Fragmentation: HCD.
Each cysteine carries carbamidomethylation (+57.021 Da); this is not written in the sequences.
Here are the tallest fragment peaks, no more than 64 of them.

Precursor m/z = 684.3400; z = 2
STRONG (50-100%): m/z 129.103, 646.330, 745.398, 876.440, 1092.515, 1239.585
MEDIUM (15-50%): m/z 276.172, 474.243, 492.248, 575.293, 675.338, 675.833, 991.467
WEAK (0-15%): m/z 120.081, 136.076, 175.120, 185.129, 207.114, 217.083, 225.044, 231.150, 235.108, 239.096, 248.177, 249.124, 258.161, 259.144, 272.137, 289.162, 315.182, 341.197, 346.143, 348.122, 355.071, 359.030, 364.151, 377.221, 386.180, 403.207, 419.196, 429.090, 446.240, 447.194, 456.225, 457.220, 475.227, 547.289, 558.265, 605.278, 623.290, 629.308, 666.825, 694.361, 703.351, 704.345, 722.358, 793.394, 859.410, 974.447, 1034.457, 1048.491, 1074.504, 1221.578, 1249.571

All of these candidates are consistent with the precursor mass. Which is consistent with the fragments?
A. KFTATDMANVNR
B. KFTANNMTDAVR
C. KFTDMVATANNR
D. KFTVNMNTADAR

The peptide is KFTDMVATANNR (C). The number of matched b and y ions is 8 for A, 6 for B, 17 for C and 6 for D.

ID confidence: 90%
Peak identities:
mz,ion
175.12,y1
289.16,y2
403.21,y3
474.24,y4
575.29,y5
646.33,y6
745.40,y7
876.44,y8
991.47,y9
1092.52,y10
1239.59,y11
276.17,b2
377.22,b3
492.25,b4
623.29,b5
722.36,b6
793.39,b7
272.14,y2-NH3
386.18,y3-NH3
457.22,y4-NH3
558.27,y5-NH3
629.31,y6-NH3
859.41,y8-NH3
974.45,y9-NH3
1074.50,y10-H2O
1221.58,y11-H2O
258.16,b2-H2O
259.14,b2-NH3
605.28,b5-H2O
704.35,b6-H2O
248.18,a2
694.36,a6
675.34,precursor-H2O 2+
675.83,precursor-NH3 2+
217.08,TD internal
249.12,FT internal
346.14,DMV internal
348.12,TDM internal
364.15,FTD internal
447.19,TDMV internal
120.08,imm F